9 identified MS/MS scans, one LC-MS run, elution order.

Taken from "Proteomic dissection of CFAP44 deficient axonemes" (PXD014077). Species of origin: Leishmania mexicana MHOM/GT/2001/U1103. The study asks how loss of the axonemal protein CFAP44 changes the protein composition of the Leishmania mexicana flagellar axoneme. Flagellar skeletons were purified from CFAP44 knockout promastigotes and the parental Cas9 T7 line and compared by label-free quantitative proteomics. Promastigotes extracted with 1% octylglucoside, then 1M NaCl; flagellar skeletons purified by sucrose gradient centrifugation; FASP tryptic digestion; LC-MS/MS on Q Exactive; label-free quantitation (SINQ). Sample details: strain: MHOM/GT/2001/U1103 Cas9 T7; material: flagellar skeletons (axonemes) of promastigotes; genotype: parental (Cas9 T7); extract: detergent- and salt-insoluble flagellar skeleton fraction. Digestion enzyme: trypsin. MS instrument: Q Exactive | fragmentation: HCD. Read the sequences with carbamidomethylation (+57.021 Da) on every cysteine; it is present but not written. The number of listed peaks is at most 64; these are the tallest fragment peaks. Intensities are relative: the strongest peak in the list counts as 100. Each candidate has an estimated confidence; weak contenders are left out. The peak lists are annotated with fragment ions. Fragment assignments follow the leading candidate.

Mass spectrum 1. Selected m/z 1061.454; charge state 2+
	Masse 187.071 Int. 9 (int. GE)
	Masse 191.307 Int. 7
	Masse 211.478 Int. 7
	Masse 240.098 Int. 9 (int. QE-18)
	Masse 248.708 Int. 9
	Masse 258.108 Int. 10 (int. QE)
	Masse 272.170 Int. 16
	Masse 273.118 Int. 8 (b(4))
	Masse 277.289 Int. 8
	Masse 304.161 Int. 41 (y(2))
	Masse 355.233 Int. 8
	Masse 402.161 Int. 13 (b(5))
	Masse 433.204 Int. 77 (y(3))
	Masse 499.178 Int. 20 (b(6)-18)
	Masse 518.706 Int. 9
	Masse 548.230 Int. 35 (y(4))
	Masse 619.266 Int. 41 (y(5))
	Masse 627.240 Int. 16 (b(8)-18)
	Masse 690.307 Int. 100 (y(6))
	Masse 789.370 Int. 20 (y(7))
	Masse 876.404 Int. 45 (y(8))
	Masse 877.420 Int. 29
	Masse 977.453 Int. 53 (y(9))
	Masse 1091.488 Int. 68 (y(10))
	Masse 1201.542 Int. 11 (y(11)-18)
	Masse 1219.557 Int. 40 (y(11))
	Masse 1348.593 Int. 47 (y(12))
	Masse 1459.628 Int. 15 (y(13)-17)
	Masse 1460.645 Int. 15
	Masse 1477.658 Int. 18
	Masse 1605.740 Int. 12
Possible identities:
#1 TGGGEDGAQEQNTSVAADEER with an M+1 precursor: high, 98%
Formula: C81H129N27O40; Share of listed intensity explained: 83%; Species: Leishmania mexicana

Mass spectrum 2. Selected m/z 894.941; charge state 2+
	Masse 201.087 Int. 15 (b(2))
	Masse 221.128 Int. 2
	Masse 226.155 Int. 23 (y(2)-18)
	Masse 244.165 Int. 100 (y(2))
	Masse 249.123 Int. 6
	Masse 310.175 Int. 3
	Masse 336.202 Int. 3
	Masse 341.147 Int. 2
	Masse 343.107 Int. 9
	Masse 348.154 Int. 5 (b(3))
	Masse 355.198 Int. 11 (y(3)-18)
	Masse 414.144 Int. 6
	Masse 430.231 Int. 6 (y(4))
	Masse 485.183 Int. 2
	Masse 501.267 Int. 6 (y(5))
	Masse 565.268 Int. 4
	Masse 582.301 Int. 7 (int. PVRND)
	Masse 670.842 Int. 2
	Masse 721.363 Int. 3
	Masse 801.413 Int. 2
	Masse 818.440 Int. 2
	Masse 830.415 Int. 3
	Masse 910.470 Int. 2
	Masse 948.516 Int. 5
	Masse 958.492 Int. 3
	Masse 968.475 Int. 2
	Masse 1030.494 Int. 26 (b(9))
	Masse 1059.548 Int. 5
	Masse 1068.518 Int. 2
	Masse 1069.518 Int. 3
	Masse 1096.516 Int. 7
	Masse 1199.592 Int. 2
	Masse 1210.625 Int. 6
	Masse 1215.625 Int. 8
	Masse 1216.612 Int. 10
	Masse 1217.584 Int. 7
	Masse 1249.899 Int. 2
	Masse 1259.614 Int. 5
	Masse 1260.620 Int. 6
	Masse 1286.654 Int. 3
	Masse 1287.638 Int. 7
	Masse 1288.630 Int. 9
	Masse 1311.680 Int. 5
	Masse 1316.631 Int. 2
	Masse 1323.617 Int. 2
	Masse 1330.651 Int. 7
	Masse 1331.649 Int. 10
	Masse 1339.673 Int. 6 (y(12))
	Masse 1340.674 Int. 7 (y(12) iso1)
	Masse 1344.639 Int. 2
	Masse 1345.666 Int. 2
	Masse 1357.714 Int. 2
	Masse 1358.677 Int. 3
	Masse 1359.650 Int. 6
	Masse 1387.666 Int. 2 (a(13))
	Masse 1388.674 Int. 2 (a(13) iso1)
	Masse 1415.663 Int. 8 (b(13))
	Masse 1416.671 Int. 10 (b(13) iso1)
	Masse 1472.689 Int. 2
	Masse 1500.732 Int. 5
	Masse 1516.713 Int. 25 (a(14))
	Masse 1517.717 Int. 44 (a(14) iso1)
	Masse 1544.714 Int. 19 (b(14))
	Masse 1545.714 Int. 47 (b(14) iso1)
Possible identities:
#1 AEFTPVRNDWAAGEPK with an M+1 precursor: high, 99%
Formula: C80H118N22O25; Share of listed intensity explained: 66%; Species: Leishmania mexicana

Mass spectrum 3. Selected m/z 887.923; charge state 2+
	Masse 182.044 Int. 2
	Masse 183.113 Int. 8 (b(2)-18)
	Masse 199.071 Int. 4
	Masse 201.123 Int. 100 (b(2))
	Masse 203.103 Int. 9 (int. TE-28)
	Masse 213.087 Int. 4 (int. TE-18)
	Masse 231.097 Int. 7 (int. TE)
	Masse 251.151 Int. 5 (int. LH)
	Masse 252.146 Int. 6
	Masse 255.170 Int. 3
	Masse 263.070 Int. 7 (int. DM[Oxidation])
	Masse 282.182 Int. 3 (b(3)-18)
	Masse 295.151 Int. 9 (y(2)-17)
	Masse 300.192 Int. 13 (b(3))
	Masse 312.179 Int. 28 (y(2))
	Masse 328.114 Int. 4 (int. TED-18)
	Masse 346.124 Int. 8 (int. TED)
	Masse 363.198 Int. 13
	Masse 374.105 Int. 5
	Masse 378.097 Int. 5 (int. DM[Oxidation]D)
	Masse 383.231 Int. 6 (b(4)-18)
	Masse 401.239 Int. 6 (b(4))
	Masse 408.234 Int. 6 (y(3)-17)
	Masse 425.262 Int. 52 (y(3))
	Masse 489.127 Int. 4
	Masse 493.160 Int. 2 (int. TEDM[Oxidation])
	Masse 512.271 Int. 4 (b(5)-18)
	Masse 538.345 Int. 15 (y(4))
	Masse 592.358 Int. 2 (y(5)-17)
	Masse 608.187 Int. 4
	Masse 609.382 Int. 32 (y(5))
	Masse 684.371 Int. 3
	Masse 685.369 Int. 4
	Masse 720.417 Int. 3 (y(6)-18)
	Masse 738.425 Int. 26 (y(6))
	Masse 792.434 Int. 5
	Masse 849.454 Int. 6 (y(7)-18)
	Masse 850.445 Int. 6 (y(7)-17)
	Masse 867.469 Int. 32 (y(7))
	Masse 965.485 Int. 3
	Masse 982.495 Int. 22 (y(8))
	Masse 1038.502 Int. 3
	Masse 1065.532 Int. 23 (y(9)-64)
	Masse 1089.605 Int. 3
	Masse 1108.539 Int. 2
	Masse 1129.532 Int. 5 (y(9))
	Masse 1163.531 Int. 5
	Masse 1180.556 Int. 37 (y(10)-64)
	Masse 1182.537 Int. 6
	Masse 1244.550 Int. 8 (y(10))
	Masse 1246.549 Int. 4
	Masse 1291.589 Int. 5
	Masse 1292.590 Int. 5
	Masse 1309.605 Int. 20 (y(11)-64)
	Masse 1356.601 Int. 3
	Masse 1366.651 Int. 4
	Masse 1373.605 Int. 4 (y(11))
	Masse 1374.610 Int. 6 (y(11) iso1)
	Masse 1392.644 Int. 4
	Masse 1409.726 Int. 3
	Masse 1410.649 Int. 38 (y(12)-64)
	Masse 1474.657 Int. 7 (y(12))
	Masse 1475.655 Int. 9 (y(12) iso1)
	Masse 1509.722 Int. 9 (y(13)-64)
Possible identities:
#1 SLVTEDM[Oxidation]DEEAILHR with an M+1 precursor: high, 99%
Formula: C73H120N20O29S; Share of listed intensity explained: 85%; Species: Leishmania mexicana

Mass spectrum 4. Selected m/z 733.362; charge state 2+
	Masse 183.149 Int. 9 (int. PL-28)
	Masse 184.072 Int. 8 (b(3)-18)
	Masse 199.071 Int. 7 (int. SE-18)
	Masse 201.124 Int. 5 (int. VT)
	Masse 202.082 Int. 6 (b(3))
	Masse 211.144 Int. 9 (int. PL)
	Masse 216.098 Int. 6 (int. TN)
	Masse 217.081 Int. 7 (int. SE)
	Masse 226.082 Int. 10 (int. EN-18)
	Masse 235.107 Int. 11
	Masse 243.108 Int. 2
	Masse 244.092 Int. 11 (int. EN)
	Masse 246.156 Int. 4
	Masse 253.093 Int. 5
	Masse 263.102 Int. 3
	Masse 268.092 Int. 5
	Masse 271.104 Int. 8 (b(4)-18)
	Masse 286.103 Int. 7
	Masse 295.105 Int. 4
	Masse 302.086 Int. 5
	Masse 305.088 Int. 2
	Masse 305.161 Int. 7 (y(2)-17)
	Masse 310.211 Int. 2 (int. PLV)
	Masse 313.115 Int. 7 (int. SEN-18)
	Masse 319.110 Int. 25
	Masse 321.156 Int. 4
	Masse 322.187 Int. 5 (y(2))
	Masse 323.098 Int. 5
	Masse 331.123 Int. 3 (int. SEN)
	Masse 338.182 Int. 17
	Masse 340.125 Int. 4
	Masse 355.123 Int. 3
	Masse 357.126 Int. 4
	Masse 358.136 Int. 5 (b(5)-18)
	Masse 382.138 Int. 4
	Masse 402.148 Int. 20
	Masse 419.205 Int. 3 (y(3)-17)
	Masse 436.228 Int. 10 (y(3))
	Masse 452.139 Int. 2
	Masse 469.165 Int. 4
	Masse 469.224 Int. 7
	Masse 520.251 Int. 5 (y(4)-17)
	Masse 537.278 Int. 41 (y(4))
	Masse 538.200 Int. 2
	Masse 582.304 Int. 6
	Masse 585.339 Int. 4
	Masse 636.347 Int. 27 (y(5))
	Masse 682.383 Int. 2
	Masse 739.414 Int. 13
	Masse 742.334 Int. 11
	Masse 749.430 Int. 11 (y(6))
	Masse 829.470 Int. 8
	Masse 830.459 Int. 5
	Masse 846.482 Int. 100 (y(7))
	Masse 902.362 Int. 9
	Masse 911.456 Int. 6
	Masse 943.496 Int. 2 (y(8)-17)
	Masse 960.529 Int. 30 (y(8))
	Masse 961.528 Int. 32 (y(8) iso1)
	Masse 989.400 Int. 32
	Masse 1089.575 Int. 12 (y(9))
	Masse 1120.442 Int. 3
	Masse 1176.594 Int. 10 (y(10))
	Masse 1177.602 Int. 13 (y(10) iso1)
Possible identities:
#1 GGSSSENPLVTNFR with an M+1 precursor: high, 99%
Formula: C61H97N19O23; Share of listed intensity explained: 62%; Species: Leishmania mexicana

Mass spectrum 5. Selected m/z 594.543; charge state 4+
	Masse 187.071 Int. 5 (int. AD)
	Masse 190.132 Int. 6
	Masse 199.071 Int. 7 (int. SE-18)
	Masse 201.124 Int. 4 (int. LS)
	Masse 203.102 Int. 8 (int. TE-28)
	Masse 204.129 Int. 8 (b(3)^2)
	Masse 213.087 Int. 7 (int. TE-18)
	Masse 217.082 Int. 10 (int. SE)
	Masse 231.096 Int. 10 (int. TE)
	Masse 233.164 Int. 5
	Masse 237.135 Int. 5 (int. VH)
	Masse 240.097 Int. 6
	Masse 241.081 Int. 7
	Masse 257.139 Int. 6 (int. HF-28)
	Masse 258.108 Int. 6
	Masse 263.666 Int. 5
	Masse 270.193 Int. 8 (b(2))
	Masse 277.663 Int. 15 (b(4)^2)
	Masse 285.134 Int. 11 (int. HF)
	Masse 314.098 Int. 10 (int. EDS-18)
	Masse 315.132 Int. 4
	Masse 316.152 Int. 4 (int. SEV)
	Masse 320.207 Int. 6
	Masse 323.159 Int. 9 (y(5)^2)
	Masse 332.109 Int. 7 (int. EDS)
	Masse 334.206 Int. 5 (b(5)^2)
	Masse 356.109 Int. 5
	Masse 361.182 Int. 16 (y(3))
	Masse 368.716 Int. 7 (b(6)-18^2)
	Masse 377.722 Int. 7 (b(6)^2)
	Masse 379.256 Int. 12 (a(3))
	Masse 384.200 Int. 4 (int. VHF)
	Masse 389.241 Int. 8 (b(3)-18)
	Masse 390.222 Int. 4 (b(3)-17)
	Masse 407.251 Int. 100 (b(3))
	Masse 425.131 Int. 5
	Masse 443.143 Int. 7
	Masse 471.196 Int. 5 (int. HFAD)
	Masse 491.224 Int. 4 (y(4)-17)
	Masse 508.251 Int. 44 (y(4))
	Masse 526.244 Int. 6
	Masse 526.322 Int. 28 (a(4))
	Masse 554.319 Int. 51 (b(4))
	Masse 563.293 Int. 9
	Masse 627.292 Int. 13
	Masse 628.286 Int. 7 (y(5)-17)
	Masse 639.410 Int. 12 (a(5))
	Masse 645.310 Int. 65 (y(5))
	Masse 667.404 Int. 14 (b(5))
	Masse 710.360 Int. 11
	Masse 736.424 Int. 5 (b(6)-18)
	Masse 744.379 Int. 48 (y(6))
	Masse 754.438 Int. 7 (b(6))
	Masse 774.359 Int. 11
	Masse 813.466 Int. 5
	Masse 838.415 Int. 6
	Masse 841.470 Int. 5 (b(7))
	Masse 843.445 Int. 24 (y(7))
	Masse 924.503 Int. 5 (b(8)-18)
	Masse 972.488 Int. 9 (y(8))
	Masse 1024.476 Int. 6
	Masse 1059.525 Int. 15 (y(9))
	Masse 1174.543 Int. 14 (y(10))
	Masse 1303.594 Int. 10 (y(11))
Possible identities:
#1 RLHFLSSTEEDSEVVHFADR with an M+1 precursor: high, 99%
Formula: C103H156N30O35; Share of listed intensity explained: 84%; Species: Leishmania mexicana

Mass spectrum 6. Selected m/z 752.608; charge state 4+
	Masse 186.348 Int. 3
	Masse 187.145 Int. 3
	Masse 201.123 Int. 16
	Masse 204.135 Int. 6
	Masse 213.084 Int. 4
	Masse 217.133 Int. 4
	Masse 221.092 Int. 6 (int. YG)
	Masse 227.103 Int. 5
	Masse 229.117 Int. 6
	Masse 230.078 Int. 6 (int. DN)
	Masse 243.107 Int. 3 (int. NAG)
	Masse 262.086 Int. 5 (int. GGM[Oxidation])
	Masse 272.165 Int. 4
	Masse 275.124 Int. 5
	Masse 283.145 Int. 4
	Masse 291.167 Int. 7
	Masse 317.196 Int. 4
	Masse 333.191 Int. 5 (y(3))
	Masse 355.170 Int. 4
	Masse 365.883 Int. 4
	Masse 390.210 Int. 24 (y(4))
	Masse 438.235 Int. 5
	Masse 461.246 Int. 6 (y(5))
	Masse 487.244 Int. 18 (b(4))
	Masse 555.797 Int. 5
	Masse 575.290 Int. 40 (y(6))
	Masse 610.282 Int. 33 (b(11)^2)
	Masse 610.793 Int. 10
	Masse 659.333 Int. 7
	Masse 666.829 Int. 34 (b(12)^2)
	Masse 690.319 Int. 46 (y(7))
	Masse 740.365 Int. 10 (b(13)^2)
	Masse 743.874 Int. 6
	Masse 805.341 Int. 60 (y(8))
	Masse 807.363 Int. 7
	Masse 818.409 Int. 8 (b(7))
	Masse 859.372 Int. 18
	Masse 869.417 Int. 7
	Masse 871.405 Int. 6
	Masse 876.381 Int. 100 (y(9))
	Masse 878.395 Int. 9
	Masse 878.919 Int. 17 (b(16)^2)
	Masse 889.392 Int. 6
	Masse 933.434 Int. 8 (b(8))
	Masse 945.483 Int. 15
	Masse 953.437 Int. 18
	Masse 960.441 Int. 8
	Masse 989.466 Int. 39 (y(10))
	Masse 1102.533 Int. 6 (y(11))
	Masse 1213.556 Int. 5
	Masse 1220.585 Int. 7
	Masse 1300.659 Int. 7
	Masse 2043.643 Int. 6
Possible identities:
#1 GLCRPPHDTANLFYGGM[Oxidation]LLADDNAGSAR with an M+2 precursor: high, 99%
Formula: C127H197N39O42S2; Share of listed intensity explained: 67%; Species: Leishmania mexicana

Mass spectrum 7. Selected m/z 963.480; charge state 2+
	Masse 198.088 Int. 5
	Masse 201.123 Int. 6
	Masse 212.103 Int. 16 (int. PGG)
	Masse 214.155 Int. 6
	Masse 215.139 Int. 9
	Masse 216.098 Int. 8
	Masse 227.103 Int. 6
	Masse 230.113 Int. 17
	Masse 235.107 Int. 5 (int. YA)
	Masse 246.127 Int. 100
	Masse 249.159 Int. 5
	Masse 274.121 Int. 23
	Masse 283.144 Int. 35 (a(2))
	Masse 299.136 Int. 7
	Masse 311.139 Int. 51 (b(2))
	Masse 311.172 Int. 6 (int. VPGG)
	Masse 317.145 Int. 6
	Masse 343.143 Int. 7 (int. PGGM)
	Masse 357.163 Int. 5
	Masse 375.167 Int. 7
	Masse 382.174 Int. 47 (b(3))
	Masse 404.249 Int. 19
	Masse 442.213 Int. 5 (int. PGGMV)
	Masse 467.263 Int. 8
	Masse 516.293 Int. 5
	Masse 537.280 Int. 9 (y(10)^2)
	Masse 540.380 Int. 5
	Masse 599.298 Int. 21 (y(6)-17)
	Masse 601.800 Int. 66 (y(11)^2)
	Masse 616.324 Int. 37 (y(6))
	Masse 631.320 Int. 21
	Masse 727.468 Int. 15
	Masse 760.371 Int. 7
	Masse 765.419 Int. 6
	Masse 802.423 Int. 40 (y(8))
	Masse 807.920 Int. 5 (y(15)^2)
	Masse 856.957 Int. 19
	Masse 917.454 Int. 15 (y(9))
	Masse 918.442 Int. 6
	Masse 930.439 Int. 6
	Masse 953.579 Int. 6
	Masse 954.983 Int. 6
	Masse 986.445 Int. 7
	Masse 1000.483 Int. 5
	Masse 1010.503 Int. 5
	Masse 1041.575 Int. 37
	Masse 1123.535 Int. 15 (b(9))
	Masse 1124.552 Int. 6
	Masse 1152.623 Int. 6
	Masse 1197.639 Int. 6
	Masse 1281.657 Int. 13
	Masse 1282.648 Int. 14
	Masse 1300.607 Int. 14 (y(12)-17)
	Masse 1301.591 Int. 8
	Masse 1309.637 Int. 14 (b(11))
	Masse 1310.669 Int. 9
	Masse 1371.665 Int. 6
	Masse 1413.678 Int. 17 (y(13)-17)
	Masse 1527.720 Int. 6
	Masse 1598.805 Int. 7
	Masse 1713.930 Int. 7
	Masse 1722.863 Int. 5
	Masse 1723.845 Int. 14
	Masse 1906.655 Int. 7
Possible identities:
#1 FYAILDERDSVPGGMVR with an M+1 precursor: fairly high, 90%
Formula: C85H133N23O26S; Share of listed intensity explained: 46%; Species: Leishmania mexicana

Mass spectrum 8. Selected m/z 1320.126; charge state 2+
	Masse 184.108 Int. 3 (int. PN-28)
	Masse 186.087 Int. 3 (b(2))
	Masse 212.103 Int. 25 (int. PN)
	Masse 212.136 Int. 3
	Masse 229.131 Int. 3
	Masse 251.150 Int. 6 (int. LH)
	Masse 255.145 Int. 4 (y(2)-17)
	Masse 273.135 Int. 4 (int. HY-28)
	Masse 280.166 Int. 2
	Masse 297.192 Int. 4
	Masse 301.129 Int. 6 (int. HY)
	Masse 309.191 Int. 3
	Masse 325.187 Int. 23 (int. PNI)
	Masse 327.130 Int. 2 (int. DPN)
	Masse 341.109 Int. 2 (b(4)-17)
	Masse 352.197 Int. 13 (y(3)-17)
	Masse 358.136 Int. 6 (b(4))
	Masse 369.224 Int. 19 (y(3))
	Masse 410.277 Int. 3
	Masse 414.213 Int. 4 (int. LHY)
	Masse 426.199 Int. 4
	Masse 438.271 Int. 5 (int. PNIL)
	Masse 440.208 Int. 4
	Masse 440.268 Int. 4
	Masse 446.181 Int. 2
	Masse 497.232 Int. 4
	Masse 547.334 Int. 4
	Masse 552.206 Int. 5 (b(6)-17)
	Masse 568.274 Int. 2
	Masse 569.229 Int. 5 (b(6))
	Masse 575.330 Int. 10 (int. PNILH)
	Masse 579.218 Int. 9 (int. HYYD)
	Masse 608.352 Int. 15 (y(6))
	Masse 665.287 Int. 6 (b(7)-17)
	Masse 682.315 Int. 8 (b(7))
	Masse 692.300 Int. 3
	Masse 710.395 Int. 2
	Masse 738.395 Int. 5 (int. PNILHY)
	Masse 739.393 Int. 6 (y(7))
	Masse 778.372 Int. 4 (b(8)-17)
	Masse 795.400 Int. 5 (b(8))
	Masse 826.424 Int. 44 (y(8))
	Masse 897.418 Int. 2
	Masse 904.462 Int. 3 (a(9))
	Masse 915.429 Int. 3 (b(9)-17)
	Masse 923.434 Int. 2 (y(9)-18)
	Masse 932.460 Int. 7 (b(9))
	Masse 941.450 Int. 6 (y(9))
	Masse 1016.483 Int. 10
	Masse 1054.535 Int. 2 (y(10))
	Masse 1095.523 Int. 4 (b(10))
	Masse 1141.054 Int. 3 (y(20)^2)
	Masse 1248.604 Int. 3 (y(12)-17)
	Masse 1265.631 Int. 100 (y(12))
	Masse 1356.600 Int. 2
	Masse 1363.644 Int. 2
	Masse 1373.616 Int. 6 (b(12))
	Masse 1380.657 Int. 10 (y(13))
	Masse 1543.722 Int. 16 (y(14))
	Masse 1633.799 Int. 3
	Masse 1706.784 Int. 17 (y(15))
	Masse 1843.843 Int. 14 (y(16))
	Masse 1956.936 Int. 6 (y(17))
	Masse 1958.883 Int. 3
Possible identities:
#1 NAGDPNILHYYDPNIDSMPAAPPR with an M+1 precursor: high, 99%
Formula: C116H172N32O37S; Share of listed intensity explained: 87%; Species: Leishmania mexicana

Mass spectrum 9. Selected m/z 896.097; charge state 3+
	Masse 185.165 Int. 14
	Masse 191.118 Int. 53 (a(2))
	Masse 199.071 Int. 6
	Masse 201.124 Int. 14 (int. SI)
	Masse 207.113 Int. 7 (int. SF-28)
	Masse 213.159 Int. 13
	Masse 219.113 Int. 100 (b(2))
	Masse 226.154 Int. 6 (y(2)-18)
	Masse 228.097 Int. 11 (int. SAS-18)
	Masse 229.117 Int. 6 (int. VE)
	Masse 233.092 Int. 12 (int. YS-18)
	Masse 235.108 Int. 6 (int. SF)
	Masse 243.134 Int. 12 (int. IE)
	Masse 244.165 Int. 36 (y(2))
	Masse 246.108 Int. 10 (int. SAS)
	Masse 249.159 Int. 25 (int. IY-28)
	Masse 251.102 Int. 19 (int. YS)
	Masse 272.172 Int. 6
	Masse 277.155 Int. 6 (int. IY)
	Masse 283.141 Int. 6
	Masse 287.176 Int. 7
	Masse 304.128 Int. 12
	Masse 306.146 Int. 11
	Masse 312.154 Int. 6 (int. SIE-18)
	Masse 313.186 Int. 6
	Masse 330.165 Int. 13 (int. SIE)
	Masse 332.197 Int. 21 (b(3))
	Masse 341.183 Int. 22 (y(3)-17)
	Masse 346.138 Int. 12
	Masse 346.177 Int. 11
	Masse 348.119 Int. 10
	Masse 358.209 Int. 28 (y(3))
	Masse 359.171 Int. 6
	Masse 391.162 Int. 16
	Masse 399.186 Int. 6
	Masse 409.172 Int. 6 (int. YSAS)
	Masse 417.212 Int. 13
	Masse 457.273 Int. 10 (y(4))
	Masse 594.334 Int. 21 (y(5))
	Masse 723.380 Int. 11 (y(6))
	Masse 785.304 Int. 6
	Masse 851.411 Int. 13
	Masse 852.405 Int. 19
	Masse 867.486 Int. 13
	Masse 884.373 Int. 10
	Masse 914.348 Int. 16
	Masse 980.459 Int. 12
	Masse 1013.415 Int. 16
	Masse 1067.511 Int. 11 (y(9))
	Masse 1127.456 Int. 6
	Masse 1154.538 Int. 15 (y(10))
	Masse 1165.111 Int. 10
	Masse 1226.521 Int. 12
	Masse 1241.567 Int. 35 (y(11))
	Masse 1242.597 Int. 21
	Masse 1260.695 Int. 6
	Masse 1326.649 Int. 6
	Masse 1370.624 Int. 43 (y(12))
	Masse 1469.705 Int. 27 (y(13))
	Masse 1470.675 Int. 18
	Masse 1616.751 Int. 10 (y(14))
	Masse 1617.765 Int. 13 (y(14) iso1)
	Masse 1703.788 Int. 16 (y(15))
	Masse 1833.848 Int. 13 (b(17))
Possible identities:
#1 FAIYSASIESFVESSSQEEHVNPK with an M+1 precursor: high, 99%
Formula: C119H177N29O42; Share of listed intensity explained: 65%; Species: Leishmania mexicana